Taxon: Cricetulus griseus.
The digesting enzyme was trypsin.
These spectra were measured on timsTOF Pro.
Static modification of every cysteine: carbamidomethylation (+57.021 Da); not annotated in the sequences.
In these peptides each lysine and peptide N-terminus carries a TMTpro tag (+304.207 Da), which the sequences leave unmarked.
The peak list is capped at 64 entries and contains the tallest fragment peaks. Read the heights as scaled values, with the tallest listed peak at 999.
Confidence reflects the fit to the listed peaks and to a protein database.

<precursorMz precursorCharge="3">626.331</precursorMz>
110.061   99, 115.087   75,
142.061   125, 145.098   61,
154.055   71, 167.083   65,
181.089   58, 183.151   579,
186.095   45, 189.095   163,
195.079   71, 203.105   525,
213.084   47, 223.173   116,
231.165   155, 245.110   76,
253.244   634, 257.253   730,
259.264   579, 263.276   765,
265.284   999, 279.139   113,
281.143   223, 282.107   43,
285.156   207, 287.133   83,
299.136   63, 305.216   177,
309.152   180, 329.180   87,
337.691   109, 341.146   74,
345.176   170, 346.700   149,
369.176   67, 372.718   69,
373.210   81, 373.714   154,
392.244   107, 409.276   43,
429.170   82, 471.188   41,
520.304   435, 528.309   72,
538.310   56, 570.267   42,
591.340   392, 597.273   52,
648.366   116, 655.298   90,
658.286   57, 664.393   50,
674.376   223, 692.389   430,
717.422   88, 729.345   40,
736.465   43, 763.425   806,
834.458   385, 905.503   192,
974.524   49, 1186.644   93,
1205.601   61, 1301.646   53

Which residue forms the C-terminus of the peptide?
Serine [S].

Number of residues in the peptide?
It has 16 residues.

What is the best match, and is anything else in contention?
1. SQATAAASETEPLLPS (prob. 99%)

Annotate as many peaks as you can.
203.105 is y2, 305.216 is tag ion, 392.244 is b1, 520.304 is b2, 591.340 is b3, 664.393 is a4, 674.376 is b4-H2O, 692.389 is b4, 763.425 is b5, 834.458 is b6, 905.503 is b7, 974.524 is b8-H2O, 1205.601 is b10-NH3

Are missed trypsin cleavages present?
Missed cleavages: none.

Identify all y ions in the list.
y2.

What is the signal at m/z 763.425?
Identity of m/z 763.425: b5 - the first 5 residues (SQATA), charge 1+.